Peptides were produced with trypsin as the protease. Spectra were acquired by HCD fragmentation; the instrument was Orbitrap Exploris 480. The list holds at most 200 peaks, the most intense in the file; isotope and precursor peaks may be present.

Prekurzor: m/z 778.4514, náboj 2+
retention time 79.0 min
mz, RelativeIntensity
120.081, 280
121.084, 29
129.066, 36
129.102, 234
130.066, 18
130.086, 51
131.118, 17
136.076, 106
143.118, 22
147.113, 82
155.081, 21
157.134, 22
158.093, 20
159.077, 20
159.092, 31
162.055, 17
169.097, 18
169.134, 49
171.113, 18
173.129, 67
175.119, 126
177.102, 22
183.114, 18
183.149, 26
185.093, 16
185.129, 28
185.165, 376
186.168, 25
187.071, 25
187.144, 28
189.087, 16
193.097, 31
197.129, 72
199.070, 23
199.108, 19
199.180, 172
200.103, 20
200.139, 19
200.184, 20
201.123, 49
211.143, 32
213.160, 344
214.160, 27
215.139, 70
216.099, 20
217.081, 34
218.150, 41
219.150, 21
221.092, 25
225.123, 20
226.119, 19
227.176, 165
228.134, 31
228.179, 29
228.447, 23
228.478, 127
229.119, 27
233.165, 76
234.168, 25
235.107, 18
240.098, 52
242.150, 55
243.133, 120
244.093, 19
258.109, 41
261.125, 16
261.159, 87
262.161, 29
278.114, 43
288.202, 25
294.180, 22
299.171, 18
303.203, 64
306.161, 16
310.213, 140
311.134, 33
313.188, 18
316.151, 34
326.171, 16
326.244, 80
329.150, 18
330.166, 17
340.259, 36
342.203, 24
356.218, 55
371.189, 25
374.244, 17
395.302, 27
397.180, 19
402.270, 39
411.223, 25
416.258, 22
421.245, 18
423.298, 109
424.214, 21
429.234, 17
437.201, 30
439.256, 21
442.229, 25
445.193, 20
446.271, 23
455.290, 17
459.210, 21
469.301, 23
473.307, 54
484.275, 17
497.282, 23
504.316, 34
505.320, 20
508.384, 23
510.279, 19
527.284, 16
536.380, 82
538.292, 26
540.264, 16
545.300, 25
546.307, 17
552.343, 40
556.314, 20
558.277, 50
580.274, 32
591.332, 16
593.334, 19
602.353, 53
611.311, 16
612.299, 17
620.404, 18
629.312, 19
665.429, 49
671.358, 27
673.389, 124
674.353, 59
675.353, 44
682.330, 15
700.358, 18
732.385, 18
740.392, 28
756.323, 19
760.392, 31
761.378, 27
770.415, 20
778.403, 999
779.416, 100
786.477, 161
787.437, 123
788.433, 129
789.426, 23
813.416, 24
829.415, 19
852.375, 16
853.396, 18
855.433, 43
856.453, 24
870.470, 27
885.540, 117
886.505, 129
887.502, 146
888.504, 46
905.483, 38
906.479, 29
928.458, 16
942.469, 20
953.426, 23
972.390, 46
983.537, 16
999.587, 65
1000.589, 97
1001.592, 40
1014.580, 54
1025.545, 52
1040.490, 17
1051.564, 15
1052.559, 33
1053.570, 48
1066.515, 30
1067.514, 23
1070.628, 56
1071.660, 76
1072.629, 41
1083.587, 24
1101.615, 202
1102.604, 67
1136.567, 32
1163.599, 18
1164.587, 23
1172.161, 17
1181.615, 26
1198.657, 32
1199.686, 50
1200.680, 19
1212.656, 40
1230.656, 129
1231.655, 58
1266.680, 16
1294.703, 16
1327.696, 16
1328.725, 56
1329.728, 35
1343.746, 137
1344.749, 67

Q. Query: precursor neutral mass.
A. From (m/z − 1.00728) × 2 we get 1554.888 Da.

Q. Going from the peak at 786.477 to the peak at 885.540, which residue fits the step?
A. Here the gap is 99.063, a match for valine (V) with its residue mass of 99.068.

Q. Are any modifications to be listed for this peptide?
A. No.

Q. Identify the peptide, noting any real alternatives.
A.
- VILESEVIAEAVGVK [secure]

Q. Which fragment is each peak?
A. 129.102 [y1-H2O]; 130.086 [y1-NH3]; 147.113 [y1]; 185.165 [a2]; 186.168 [a2 isotope]; 213.160 [b2]; 228.134 [int AVG]; 303.203 [y3]; 316.151 [int SEV]; 326.244 [b3]; 330.166 [int LES]; 342.203 [int EVI]; 356.218 [int ILE]; 402.270 [y4]; 429.234 [int SEVI]; 445.193 [int ESEV]; 455.290 [b4]; 459.210 [int LESE]; 473.307 [y5]; 602.353 [y6]; 671.358 [b6]; 673.389 [y7]; 786.477 [y8]; 885.540 [y9]; 1014.580 [y10]; 1083.587 [b10]; 1101.615 [y11]; 1212.656 [y12-H2O]; 1230.656 [y12]; 1231.655 [y12 isotope]; 1343.746 [y13]; 1344.749 [y13 isotope]